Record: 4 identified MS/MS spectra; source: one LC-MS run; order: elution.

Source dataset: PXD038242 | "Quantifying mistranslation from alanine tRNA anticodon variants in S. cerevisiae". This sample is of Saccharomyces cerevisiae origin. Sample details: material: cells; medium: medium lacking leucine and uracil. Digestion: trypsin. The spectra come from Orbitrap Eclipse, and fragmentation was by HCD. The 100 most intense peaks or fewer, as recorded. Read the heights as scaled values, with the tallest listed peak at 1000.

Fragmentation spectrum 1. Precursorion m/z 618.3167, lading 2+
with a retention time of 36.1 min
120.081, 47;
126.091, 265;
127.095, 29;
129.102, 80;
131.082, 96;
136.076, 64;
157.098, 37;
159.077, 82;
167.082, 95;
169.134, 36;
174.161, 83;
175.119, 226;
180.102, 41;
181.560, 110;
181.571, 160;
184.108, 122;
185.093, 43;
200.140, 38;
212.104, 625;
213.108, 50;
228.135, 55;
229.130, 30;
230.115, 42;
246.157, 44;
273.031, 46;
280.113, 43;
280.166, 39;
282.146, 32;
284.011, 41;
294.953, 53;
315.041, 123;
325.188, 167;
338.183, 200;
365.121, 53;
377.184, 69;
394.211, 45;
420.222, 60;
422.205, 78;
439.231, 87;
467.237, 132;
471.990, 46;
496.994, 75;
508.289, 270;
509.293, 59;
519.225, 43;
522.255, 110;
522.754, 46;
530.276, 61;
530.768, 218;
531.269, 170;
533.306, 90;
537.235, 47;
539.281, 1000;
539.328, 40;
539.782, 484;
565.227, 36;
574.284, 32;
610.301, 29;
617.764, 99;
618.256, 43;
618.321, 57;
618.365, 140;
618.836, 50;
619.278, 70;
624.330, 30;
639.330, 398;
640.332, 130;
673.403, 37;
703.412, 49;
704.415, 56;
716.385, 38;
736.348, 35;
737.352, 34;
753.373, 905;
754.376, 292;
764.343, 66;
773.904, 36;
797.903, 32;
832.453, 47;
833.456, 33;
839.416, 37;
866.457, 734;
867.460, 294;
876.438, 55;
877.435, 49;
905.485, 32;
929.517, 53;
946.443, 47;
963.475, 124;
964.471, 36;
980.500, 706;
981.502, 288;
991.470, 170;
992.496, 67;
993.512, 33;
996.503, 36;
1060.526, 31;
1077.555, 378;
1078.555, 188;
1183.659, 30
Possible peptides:
1) ASPNLNMK[Acetyl]YR (confident)
Peaks accounted for: 126.09 [imm(K(ac)-NH3)], 127.10 [imm(K(ac)-NH3) iso1], 131.08 [a(2)+], 136.08 [imm(Y)], 157.10 [int(SP-CO)], 159.08 [b(2)+], 167.08 [int(SP-H2O)], 175.12 [y(1)+], 184.11 [int(PN-CO)], 185.09 [int(SP)], 212.10 [int(PN)], 213.11 [int(PN) iso1], 228.14 [a(3)+], 325.19 [int(PNL)], 338.18 [y(2)+], 439.23 [int(PNLN)], 508.29 [y(3)+], 509.29 [y(3)+ iso1], 522.26 [b(9)-H2O++], 522.75 [b(9)-H2O++ iso1], 530.77 [y(8)-NH3++], 531.27 [y(8)-NH3++ iso1], 539.28 [y(8)++], 539.78 [y(8)++ iso1], 574.28 [y(9)-NH3++], 639.33 [y(4)+], 640.33 [y(4)+ iso1], 736.35 [y(5)-NH3+], 753.37 [y(5)+], 754.38 [y(5)+ iso1], 866.46 [y(6)+], 867.46 [y(6)+ iso1], 963.48 [y(7)-NH3+], 964.47 [y(7)-NH3+ iso1], 980.50 [y(7)+], 981.50 [y(7)+ iso1], 1060.53 [y(8)-NH3+], 1077.56 [y(8)+], 1078.56 [y(8)+ iso1]

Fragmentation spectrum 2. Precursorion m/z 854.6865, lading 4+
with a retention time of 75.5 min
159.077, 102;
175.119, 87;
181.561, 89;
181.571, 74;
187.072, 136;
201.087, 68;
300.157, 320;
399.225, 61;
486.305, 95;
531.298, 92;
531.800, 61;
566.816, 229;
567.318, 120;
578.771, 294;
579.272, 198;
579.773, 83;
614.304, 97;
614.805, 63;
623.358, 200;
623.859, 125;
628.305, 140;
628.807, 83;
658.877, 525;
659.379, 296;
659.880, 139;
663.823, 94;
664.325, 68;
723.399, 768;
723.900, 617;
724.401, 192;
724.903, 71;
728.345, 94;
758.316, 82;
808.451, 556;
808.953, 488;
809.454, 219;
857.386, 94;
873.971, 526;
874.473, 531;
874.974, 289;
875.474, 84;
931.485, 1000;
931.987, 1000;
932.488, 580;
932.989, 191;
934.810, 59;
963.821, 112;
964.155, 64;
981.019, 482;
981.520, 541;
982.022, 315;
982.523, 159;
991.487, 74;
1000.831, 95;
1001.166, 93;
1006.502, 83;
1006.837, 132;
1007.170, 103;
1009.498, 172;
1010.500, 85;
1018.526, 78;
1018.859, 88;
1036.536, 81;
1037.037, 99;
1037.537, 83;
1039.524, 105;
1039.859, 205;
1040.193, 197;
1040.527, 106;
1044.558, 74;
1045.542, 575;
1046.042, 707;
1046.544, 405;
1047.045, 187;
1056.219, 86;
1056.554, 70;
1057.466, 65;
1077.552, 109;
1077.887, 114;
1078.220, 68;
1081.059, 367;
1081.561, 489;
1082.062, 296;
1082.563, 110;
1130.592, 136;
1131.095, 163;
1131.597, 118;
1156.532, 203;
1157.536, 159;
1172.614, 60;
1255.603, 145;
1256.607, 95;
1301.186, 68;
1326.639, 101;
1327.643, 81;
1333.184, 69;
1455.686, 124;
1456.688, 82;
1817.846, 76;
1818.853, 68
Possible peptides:
1) GELVESHSK[Acetyl]M[Oxidation]VAEVDMK[Acetyl]EALASGQFRPLTR (probable)
Peaks accounted for: 159.08 [a(2)+], 175.12 [y(1)+], 187.07 [b(2)+], 201.09 [int(AE)], 300.16 [b(3)+], 399.23 [b(4)+], 486.31 [y(4)+], 531.30 [y(9)++], 531.80 [y(9)++ iso1], 566.82 [y(10)++], 567.32 [y(10)++ iso1], 578.77 [b(10)++], 579.27 [b(10)++ iso1], 579.77 [b(10)++ iso2], 623.36 [y(11)++], 623.86 [y(11)++ iso1], 628.31 [b(11)++], 628.81 [b(11)++ iso1], 658.88 [y(12)++], 659.38 [y(12)++ iso1], 659.88 [y(12)++ iso2], 663.82 [b(12)++], 664.33 [b(12)++ iso1], 723.40 [y(13)++], 723.90 [y(13)++ iso1], 724.40 [y(13)++ iso2], 724.90 [y(13)++ iso3], 728.35 [b(13)++], 808.45 [y(14)++], 808.95 [y(14)++ iso1], 809.45 [y(14)++ iso2], 873.97 [y(15)++], 874.47 [y(15)++ iso1], 874.97 [y(15)++ iso2], 875.47 [y(15)++ iso3], 931.49 [y(16)++], 931.99 [y(16)++ iso1], 932.49 [y(16)++ iso2], 932.99 [y(16)++ iso3], 981.02 [y(17)++], 981.52 [y(17)++ iso1], 982.02 [y(17)++ iso2], 982.52 [y(17)++ iso3], 991.49 [b(9)-H2O+], 1006.50 [y(26)+++], 1006.84 [y(26)+++ iso1], 1007.17 [y(26)+++ iso2], 1009.50 [b(9)+], 1010.50 [b(9)+ iso1], 1036.54 [y(18)-H2O++], 1037.04 [y(18)-H2O++ iso1], 1037.54 [y(18)-H2O++ iso2], 1039.52 [y(27)+++], 1039.86 [y(27)+++ iso1], 1040.19 [y(27)+++ iso2], 1040.53 [y(27)+++ iso3], 1044.56 [y(9)-NH3+], 1045.54 [y(18)++], 1046.04 [y(18)++ iso1], 1046.54 [y(18)++ iso2], 1047.05 [y(18)++ iso3], 1081.06 [y(19)++], 1081.56 [y(19)++ iso1], 1082.06 [y(19)++ iso2], 1082.56 [y(19)++ iso3], 1130.59 [y(20)++], 1131.10 [y(20)++ iso1], 1131.60 [y(20)++ iso2], 1156.53 [b(10)+], 1157.54 [b(10)+ iso1], 1255.60 [b(11)+], 1256.61 [b(11)+ iso1], 1326.64 [b(12)+], 1327.64 [b(12)+ iso1], 1455.69 [b(13)+], 1456.69 [b(13)+ iso1]

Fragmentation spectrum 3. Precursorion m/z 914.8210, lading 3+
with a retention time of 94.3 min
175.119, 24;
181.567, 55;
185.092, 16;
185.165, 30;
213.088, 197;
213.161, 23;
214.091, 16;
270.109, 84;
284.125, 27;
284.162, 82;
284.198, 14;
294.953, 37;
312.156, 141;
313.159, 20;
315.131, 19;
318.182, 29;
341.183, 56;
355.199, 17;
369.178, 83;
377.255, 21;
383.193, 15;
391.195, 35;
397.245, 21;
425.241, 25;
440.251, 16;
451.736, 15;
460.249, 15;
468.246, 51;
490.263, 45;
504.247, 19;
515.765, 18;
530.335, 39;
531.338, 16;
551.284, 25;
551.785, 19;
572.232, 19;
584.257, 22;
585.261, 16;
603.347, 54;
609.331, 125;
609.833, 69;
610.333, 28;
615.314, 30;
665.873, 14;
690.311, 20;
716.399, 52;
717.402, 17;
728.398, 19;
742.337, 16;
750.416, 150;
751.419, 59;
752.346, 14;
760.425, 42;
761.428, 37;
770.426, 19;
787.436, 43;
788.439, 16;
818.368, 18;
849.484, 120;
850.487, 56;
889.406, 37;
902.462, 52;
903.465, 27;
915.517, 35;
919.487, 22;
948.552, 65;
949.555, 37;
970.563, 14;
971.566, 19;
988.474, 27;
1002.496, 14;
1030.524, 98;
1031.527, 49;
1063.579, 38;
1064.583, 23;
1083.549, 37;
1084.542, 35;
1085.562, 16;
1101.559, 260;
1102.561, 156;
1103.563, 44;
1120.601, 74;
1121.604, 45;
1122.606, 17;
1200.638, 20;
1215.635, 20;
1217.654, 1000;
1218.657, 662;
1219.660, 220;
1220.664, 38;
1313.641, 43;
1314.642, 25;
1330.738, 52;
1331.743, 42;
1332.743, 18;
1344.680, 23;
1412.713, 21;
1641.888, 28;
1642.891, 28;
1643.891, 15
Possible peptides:
1) IVFK[Acetyl]GEADQAPDVIPGDVVFIVSER (confident)
Peaks accounted for: 175.12 [y(1)+], 185.09 [int(PD-CO)], 185.17 [a(2)+], 213.09 [int(PD)], 213.16 [b(2)+], 214.09 [int(PD) iso1], 270.11 [int(PGD)], 284.13 [int(APD)], 312.16 [int(PDV)], 313.16 [int(PDV) iso1], 315.13 [int(ADQ)], 318.18 [int(FK[Acetyl])], 369.18 [int(PGDV)], 383.19 [int(APDV)], 391.20 [y(3)+], 425.24 [int(PDVI)], 451.74 [b(8)++], 468.25 [int(PGDVV)], 490.26 [y(4)+], 504.25 [int(FK[Acetyl]GE)], 515.77 [b(9)++], 530.34 [b(4)+], 531.34 [b(4)+ iso1], 551.28 [b(10)++], 551.79 [b(10)++ iso1], 603.35 [y(5)+], 609.33 [y(11)++], 609.83 [y(11)++ iso1], 610.33 [y(11)++ iso2], 615.31 [int(PGDVVF)], 665.87 [y(12)++], 716.40 [b(6)+], 717.40 [b(6)+ iso1], 750.42 [y(6)+], 751.42 [y(6)+ iso1], 787.44 [b(7)+], 788.44 [b(7)+ iso1], 849.48 [y(7)+], 850.49 [y(7)+ iso1], 902.46 [b(8)+], 903.47 [b(8)+ iso1], 948.55 [y(8)+], 949.56 [y(8)+ iso1], 1030.52 [b(9)+], 1031.53 [b(9)+ iso1], 1063.58 [y(9)+], 1064.58 [y(9)+ iso1], 1083.55 [b(10)-H2O+], 1101.56 [b(10)+], 1102.56 [b(10)+ iso1], 1103.56 [b(10)+ iso2], 1120.60 [y(10)+], 1121.60 [y(10)+ iso1], 1122.61 [y(10)+ iso2], 1200.64 [y(11)-NH3+], 1217.65 [y(11)+], 1218.66 [y(11)+ iso1], 1219.66 [y(11)+ iso2], 1220.66 [y(11)+ iso3], 1313.64 [b(12)+], 1314.64 [b(12)+ iso1], 1330.74 [y(12)+], 1331.74 [y(12)+ iso1], 1332.74 [y(12)+ iso2], 1412.71 [b(13)+], 1641.89 [y(15)+], 1642.89 [y(15)+ iso1], 1643.89 [y(15)+ iso2]

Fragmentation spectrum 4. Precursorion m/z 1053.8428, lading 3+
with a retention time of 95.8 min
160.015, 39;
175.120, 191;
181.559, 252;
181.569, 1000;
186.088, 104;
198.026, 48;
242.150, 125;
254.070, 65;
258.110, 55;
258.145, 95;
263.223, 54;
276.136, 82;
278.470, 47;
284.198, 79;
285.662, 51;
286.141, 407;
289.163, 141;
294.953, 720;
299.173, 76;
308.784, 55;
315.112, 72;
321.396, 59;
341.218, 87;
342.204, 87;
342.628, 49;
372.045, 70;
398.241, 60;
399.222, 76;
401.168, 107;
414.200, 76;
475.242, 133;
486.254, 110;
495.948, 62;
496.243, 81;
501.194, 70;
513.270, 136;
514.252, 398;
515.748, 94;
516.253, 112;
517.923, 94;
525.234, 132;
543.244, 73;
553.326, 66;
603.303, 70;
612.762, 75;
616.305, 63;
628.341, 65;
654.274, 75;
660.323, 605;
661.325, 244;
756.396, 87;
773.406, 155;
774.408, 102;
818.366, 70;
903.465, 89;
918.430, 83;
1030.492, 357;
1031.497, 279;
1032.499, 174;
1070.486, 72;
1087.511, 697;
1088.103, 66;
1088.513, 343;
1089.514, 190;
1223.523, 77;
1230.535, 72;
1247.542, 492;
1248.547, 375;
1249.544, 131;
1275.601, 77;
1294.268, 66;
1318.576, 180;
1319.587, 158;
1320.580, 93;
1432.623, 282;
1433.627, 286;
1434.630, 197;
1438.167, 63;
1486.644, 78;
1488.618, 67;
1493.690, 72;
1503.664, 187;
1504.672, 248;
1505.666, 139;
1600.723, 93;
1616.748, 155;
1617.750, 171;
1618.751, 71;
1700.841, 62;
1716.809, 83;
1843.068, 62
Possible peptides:
1) DGIIDIFQEN[Deamidated]GAK[Acetyl]VLANAC[Carbamidomethyl]GPC[Carbamidomethyl]IGQWNR (probable)
Peaks accounted for: 175.12 [y(1)+], 186.09 [int(AN)], 242.15 [int(AK[Acetyl])], 258.11 [int(QE)], 258.15 [a(3)+], 276.14 [int(FQ)], 284.20 [int(GII)], 286.14 [b(3)+], 289.16 [y(2)+], 299.17 [int(GAK[Acetyl])], 315.11 [int(C[Carbamidomethyl]GP)], 341.22 [int(AK[Acetyl]V)], 342.20 [int(IID)], 398.24 [int(GAK[Acetyl]V)], 399.22 [b(4)+], 414.20 [int(N[Deamidated]GAK[Acetyl])], 475.24 [y(3)+], 486.25 [a(5)+], 496.24 [b(5)-H2O+], 514.25 [b(5)+], 515.75 [y(8)++], 516.25 [y(8)++ iso1], 603.30 [y(4)+], 660.32 [y(5)+], 661.33 [y(5)+ iso1], 756.40 [b(7)-H2O+], 773.41 [y(6)+], 774.41 [y(6)+ iso1], 1030.49 [y(8)+], 1031.50 [y(8)+ iso1], 1032.50 [y(8)+ iso2], 1070.49 [y(9)-NH3+], 1087.51 [y(9)+], 1088.51 [y(9)+ iso1], 1089.51 [y(9)+ iso2], 1247.54 [y(10)+], 1248.55 [y(10)+ iso1], 1249.54 [y(10)+ iso2], 1318.58 [y(11)+], 1319.59 [y(11)+ iso1], 1320.58 [y(11)+ iso2], 1432.62 [y(12)+], 1433.63 [y(12)+ iso1], 1434.63 [y(12)+ iso2], 1486.64 [y(13)-NH3+], 1503.66 [y(13)+], 1504.67 [y(13)+ iso1], 1505.67 [y(13)+ iso2], 1616.75 [y(14)+], 1617.75 [y(14)+ iso1], 1618.75 [y(14)+ iso2]